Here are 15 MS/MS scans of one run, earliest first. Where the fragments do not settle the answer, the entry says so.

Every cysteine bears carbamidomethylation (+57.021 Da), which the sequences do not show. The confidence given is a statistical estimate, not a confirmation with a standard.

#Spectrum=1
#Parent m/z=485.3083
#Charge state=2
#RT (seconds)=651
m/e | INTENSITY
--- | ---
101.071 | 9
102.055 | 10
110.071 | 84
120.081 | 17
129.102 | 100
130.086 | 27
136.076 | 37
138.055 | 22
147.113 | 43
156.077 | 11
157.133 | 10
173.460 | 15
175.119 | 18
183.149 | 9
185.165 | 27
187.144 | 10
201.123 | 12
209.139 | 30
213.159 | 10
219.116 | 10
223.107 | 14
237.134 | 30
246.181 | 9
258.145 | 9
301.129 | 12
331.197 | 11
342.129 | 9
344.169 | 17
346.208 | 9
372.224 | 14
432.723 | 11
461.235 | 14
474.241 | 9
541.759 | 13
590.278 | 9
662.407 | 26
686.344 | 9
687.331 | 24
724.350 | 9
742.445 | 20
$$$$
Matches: {"KVVISAPAGK": "fairly high, 90%"}
Observed mass: 968.602 Da
Explained peaks:
129.102: y_1-H2O
130.086: y_1-NH3
147.113: y_1
258.145: y_3-NH3
372.224: y_4
742.445: y_8

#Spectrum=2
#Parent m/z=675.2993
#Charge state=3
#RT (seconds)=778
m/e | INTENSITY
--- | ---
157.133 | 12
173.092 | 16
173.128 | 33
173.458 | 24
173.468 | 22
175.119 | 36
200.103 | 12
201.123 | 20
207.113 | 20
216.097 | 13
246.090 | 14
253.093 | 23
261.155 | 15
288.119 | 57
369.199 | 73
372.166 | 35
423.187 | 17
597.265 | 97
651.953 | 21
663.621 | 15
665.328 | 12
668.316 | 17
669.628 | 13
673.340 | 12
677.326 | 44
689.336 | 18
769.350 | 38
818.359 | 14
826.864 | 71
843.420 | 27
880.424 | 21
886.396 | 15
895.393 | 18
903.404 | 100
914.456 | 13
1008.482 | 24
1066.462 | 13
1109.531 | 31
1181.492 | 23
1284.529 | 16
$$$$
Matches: {"AYHDCGYTGYVRPDHGR": "fairly high, 90%"}
Observed mass: 2022.876 Da
Explained peaks:
175.119: y_1
207.113: a_2
369.199: y_3
372.166: b_3
597.265: y_15³⁺
669.628: parent-NH3³⁺
689.336: y_12²⁺
769.350: y_13²⁺
826.864: y_14²⁺
886.396: y_15-H2O²⁺
895.393: y_15²⁺

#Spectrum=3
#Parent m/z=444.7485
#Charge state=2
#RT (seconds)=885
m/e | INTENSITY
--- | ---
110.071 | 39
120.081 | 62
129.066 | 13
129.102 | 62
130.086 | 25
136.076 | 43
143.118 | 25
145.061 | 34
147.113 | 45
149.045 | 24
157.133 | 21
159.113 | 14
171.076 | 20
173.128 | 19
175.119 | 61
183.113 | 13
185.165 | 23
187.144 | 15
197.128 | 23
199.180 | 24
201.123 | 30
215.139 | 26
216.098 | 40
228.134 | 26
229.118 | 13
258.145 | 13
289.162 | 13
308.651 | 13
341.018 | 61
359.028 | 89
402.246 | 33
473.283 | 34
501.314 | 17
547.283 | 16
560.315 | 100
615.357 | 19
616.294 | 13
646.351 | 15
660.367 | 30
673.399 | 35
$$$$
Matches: {"SGALSGLQR": "fairly high, 85%"}
Observed mass: 887.482 Da
Explained peaks:
145.061: b_2
175.119: y_1
216.098: b_3
258.145: internal-LSG
473.283: y_4
560.315: y_5
673.399: y_6
Likely also present: GGHHLNVNVLNR (3+, m/z 443.91): y_2 289.162, y_3 402.246, y_4 501.314, y_5 615.357, b_6 616.294

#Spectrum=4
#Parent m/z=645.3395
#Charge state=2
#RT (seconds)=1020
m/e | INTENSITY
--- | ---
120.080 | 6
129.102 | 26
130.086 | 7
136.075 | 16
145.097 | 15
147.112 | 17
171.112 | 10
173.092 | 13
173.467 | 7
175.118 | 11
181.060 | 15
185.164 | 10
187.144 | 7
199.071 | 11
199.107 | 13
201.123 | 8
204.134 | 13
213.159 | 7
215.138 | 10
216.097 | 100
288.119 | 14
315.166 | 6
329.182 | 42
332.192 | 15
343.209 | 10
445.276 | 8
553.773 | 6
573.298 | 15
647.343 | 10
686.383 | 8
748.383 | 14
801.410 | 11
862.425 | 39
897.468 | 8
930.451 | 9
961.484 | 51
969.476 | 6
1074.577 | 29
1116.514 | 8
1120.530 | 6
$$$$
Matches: {"NTIVGGTTLEER": "fairly high, 90%"}
Observed mass: 1288.664 Da
Explained peaks:
175.118: y_1
185.164: internal-IV-CO
187.144: internal-TI-CO
199.071: b_2-NH3
213.159: internal-IV
215.138: internal-TI
216.097: b_2
315.166: internal-VGGT
329.182: b_3
748.383: y_6
862.425: y_8
1074.577: y_10

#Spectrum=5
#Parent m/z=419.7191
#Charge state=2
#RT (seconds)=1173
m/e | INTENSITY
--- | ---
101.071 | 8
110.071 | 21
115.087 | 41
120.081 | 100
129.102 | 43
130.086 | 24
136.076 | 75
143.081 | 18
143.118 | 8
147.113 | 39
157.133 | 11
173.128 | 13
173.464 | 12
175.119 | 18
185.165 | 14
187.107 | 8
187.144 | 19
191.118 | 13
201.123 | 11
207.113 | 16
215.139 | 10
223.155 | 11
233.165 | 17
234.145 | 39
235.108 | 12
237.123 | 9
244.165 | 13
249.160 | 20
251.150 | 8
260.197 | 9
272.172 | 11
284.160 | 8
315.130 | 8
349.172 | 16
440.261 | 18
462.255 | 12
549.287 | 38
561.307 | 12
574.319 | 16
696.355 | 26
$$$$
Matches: unassigned
Observed mass: 837.424 Da

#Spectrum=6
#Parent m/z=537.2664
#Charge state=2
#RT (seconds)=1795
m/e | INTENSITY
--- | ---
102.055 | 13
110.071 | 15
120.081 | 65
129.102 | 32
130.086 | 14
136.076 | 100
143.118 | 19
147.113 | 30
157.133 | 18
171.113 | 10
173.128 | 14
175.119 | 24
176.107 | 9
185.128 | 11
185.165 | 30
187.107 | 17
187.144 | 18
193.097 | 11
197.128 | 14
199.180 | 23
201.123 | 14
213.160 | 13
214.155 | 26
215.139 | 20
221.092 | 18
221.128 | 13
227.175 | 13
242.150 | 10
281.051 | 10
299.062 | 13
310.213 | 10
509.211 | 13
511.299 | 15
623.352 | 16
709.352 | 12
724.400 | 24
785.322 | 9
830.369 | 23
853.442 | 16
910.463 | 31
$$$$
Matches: {"YGETSTLFR": "high, 99%"}
Observed mass: 1072.518 Da
Explained peaks:
102.055: immonium E
120.081: immonium F
136.076: immonium Y
175.119: y_1
193.097: a_2
221.092: b_2
623.352: y_5
724.400: y_6
853.442: y_7
910.463: y_8

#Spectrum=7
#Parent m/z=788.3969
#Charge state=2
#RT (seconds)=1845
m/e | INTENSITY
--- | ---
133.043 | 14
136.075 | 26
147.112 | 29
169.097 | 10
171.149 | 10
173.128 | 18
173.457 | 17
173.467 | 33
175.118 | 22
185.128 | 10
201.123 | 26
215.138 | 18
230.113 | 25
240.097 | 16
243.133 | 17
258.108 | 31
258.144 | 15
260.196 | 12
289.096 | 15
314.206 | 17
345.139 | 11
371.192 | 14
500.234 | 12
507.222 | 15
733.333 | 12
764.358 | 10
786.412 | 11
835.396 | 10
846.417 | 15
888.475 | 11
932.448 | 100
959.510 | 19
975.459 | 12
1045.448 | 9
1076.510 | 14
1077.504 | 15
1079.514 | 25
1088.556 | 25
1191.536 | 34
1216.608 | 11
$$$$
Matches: unknown
Observed mass: 1574.779 Da
Several fragments fit a peptide of similar m/z: GVTQDTELDENDLK (2+, m/z 788.87): y_1 147.112, b_3 258.144, y_2 260.196, y_6 733.333, y_7 846.417, y_8 975.459, y_9 1076.510, y_10 1191.536

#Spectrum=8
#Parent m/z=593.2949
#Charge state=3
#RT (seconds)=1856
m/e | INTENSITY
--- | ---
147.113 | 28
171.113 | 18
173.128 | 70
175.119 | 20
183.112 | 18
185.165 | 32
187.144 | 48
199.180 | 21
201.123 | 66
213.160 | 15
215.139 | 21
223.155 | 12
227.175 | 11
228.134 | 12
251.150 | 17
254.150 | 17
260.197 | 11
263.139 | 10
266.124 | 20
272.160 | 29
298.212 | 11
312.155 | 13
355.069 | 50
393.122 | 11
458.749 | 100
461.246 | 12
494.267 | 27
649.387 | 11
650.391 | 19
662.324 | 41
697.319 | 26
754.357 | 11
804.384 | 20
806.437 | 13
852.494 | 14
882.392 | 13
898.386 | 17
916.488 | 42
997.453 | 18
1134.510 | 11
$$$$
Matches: {"GITISTSHVEYETANR": "fairly high, 90%"}
Observed mass: 1776.863 Da
Explained peaks:
171.113: b_2
175.119: y_1
254.150: b_3-H2O
272.160: b_3
461.246: y_4
697.319: y_12²⁺
804.384: y_14²⁺
882.392: y_7

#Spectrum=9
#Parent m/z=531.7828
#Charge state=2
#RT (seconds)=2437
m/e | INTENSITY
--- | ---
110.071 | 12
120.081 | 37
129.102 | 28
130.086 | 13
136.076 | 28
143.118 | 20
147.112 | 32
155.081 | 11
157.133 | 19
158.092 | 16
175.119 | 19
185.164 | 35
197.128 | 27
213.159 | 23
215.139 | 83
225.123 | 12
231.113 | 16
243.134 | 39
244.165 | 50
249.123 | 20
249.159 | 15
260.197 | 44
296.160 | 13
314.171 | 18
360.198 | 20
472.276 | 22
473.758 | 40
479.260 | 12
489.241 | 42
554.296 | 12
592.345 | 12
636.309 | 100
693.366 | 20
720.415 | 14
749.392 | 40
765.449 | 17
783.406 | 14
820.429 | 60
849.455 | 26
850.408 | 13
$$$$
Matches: {"ELALFEQGR": "high, 99%"}
Observed mass: 1061.551 Da
Explained peaks:
120.081: immonium F
158.092: y_1-NH3
175.119: y_1
215.139: a_2
225.123: b_2-H2O
243.134: b_2
296.160: b_3-H2O
314.171: b_3
360.198: y_3
489.241: y_4
636.309: y_5
749.392: y_6
820.429: y_7

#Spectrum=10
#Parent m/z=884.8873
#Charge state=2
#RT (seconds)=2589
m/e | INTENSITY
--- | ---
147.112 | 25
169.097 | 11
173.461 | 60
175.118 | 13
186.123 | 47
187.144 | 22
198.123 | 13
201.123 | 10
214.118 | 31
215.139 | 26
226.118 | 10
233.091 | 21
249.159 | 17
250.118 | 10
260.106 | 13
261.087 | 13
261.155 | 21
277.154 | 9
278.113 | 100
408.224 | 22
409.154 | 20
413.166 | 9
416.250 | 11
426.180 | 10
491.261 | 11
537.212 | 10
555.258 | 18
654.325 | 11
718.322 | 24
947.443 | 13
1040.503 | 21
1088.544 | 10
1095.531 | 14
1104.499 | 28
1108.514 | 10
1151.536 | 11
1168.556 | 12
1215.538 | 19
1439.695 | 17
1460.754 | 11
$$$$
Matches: {"YNMQQGTDIYM(ox)FNK": "high, 99%"}
Observed mass: 1767.760 Da
Explained peaks:
147.112: y_1
249.159: internal-IY-CO
250.118: a_2
260.106: b_2-H2O
261.087: b_2-NH3
261.155: y_2
277.154: internal-IY
278.113: b_2
408.224: y_3
409.154: b_3
491.261: y_4-CH4SO
537.212: b_4
555.258: y_4
654.325: y_5-CH4SO
718.322: y_5
1040.503: y_9-CH4SO
1104.499: y_9
1168.556: y_10-CH4SO
1215.538: y_10-NH3

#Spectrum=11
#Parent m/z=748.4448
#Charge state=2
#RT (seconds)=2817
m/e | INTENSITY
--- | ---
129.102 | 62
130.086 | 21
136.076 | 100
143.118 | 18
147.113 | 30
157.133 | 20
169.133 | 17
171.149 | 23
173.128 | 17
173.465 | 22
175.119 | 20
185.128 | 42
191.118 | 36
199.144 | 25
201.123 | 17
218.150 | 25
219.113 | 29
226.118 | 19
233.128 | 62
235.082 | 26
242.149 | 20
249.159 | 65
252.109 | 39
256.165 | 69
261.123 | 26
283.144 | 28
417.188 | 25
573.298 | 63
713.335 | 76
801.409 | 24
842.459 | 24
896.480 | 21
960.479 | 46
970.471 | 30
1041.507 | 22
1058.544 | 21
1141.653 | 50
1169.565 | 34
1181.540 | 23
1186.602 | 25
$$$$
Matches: {"LAAVPVTSAAVALQGK": "low, 50%"}
Observed mass: 1494.875 Da
Explained peaks:
129.102: y_1-H2O
130.086: y_1-NH3
147.113: y_1
157.133: a_2
185.128: b_2
256.165: b_3
1141.653: y_12

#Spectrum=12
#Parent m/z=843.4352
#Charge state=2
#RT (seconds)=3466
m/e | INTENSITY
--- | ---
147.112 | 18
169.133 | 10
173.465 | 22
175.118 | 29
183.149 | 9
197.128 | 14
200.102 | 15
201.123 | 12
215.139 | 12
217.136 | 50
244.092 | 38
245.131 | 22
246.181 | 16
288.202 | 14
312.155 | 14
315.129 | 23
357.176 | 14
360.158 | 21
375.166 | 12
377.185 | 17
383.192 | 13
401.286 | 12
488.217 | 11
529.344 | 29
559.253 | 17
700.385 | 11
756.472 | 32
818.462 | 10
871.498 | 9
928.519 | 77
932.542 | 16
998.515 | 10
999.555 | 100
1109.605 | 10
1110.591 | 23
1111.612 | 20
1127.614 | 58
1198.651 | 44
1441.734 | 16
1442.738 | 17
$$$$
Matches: {"QLDQAMAGDNIGALLR": "high, 99%"}
Observed mass: 1684.856 Da
Explained peaks:
175.118: y_1
244.092: internal-AGD
288.202: y_2
315.129: internal-DQA
357.176: b_3
401.286: y_3
529.344: y_5
756.472: y_7
871.498: y_8
928.519: y_9
999.555: y_10

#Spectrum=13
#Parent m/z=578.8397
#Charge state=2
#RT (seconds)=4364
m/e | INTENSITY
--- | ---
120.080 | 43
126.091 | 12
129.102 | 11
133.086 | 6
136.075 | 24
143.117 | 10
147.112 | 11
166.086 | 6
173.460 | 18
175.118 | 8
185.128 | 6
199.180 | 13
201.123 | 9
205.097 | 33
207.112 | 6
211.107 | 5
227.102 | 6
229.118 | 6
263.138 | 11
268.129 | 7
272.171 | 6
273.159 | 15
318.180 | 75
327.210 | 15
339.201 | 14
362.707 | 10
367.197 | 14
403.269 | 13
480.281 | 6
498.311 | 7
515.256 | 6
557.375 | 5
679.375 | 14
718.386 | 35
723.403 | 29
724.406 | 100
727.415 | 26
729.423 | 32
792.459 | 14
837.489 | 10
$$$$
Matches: unknown
Observed mass: 1155.665 Da

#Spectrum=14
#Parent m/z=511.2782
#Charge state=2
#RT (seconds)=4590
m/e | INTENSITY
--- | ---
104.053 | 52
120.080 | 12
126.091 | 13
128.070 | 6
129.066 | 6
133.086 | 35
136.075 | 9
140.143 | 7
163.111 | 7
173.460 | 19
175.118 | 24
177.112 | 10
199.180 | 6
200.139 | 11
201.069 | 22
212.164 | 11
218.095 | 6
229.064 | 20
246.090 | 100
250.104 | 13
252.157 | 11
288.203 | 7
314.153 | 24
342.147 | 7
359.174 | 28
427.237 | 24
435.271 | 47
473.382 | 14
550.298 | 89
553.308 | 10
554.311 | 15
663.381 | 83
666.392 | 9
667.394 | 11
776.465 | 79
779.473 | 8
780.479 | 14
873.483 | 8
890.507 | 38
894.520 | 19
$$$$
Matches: {"MNLLDFLR": "high, 99%"}
Observed mass: 1020.542 Da
Explained peaks:
104.053: immonium M
120.080: immonium F
175.118: y_1
218.095: a_2
229.064: b_2-NH3
246.090: b_2
288.203: y_2
342.147: b_3-NH3
359.174: b_3
435.271: y_3
550.298: y_4
663.381: y_5
776.465: y_6
873.483: y_7-NH3
890.507: y_7

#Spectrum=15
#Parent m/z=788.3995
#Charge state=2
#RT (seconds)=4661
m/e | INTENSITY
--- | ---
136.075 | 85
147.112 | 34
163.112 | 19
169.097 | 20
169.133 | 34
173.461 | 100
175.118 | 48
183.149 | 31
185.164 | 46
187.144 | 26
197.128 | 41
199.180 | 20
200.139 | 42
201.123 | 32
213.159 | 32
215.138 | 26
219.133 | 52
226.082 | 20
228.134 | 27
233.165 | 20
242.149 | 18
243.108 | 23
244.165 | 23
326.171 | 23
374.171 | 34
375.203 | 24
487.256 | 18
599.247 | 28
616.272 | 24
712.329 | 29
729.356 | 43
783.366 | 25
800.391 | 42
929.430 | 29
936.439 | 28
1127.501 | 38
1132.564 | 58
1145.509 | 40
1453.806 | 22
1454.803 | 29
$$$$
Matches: {"QNPFELAEDTIVIS": "high, 98%"}
Observed mass: 1574.784 Da
Explained peaks:
201.123: y_2-H2O
219.133: y_2
226.082: b_2-NH3
243.108: b_2
374.171: internal-PFE
487.256: internal-PFEL
599.247: b_5-NH3
616.272: b_5
712.329: b_6-NH3
729.356: b_6
783.366: b_7-NH3
800.391: b_7
929.430: b_8
1127.501: b_10-H2O
1145.509: b_10

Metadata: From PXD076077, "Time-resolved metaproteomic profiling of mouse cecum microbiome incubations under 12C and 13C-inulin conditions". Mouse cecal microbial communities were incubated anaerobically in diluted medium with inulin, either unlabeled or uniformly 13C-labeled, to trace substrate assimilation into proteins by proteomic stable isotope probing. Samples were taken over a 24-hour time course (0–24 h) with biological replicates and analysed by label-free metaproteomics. Protease: trypsin. Instrument: Orbitrap Fusion (fragmentation by HCD).